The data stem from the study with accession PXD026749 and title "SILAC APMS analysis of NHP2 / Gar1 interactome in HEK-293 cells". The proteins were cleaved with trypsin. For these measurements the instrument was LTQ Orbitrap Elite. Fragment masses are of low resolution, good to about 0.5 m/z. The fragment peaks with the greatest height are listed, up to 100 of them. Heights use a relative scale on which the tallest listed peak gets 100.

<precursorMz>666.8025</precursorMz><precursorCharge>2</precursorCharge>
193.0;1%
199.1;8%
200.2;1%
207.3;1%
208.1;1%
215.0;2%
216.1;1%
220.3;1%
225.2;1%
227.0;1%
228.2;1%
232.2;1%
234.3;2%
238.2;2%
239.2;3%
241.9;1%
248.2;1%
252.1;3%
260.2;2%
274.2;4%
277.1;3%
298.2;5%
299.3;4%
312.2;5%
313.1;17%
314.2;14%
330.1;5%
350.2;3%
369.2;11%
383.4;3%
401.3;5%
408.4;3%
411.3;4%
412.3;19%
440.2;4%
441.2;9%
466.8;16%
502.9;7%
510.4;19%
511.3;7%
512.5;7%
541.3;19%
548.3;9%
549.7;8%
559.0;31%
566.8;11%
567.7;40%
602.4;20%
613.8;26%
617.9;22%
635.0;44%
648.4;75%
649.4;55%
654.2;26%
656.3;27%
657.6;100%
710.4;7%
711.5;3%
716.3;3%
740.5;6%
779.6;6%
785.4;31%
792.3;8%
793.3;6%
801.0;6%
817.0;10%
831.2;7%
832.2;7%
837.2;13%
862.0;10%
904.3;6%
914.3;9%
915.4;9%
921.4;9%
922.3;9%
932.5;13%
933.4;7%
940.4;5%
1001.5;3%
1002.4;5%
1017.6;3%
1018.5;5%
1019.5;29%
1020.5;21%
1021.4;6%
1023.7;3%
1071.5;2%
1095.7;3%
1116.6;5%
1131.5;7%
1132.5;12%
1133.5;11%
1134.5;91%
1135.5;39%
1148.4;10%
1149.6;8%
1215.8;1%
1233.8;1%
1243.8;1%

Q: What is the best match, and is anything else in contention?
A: VVDSM(ox)EDEVQR(+10)
Confidence: near certain

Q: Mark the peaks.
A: y2 +QR(+10) = 313.1 | y3 +V = 412.3 | y4 +E = 541.3 | y5 +D = 656.3 | y6 +E = 785.4 | y7 +M(ox) = 932.5 | y7^2 = 466.8 | y8 +S = 1019.5 | y8^2 = 510.4 | y9 +D = 1134.5 | y9^2 = 567.7 | b2 +VV = 199.1 | b4 +DS = 401.3 | b5 +M(ox) = 548.3 | b7 +ED = 792.3 | b8 +E = 921.4 | b9 +V = 1020.5 | b10 +Q = 1148.4 | y7-18 = 914.3 | y7-17 = 915.4 | y8-18 = 1001.5 | y9-18 = 1116.6 | y9-18^2 = 559.0 | b10-17 = 1131.5 | precursor-18^2 = 657.6 | y7 13C = 933.4 | b9 13C = 1021.4 | y9 13C = 1135.5 | b10 13C = 1149.6